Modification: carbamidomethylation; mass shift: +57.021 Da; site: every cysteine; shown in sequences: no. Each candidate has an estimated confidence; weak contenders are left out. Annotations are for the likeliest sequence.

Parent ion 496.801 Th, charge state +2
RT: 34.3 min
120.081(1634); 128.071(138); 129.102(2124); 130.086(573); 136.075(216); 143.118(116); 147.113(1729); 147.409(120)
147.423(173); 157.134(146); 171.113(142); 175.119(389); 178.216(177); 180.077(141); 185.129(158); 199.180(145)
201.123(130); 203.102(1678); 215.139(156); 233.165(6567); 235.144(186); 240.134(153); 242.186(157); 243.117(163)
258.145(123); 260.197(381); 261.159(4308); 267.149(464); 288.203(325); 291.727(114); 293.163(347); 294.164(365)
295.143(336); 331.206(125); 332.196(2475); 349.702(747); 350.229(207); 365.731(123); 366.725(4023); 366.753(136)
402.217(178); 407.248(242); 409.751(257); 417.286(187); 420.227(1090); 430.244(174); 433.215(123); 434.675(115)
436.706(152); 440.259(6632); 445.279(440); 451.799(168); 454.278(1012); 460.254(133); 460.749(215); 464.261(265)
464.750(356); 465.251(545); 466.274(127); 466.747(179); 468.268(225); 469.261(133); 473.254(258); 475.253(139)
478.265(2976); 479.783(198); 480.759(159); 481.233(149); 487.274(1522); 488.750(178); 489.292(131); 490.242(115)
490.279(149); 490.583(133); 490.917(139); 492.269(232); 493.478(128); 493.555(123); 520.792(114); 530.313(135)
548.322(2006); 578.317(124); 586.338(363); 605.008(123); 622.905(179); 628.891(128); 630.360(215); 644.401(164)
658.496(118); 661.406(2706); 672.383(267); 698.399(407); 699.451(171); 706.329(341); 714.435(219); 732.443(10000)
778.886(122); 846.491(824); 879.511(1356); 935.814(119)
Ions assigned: 147.11 [y1], 260.20 [y2], 420.23 [y3], 548.32 [y4], 661.41 [y5], 331.21 [y5(2+)], 732.44 [y6], 366.73 [y6(2+)], 879.51 [y7], 440.26 [y7(2+)], 261.16 [b2], 332.20 [b3], 445.28 [b4], 846.49 [b7], 129.10 [y1-H2O], 130.09 [y1-NH3], 242.19 [y2-H2O], 402.22 [y3-H2O], 530.31 [y4-H2O], 233.17 [a2], 417.29 [a4], 157.13 [AL-CO internal], 185.13 [AL internal], 473.25 [ALKC internal], 120.08 [imm F]
Assignment: LFALKCIK (99%)
PTMs: only the fixed ones
Chemical formula: C47H81N11O10S
Explained intensity: 70%
Observed mass: 991.587 Da
Residues the ladder does not order: none

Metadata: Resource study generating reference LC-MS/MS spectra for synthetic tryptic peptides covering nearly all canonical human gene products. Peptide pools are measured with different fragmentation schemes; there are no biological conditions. The sample: run type: standard. Fragmentation used: HCD. The sample consists of synthetic peptides.